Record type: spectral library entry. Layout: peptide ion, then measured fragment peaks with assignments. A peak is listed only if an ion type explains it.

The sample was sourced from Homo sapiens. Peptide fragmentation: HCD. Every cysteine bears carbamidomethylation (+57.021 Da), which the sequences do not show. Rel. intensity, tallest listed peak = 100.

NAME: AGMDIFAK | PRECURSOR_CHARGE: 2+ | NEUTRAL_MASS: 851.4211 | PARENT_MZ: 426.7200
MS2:
120.081 11 Imm-F
129.066 23 b2
129.102 16 y1-18
130.086 10 y1-17
147.113 24 y1
161.074 10 int GM-28
189.070 5 int GM
200.140 7 y2-18
201.124 12 y2-17
218.150 40 y2
219.113 4 int FA
229.118 13 int DI
247.075 15 int MD
261.160 6 int IF
304.096 17 int GMD
360.158 11 int MDI
362.690 5 y6^2
365.218 59 y3
375.134 9 b4
376.186 17 int DIF
417.179 6 int GMDI
447.222 7 int DIFA
478.303 42 y4
593.330 100 y5
607.289 3 a6
635.287 4 b6
724.370 44 y6
781.391 90 y7
END
Probability correct: 99%

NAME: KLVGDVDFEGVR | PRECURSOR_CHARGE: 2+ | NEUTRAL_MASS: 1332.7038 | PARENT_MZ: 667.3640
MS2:
175.120 12 y1
185.166 8 int LV-28
213.161 6 int LV
224.177 12 b2-18
225.161 6 b2-17
242.188 20 b2
323.246 17 b3-18
331.211 23 y3
341.256 20 b3
398.281 3 b4
460.254 3 y4
513.305 19 b5
607.324 51 y5
612.376 3 b6
722.350 22 y6
727.402 20 b7
821.422 36 y7
936.446 11 y8
993.470 78 y9
1092.540 100 y10
1205.626 37 y11
END
Probability correct: 99%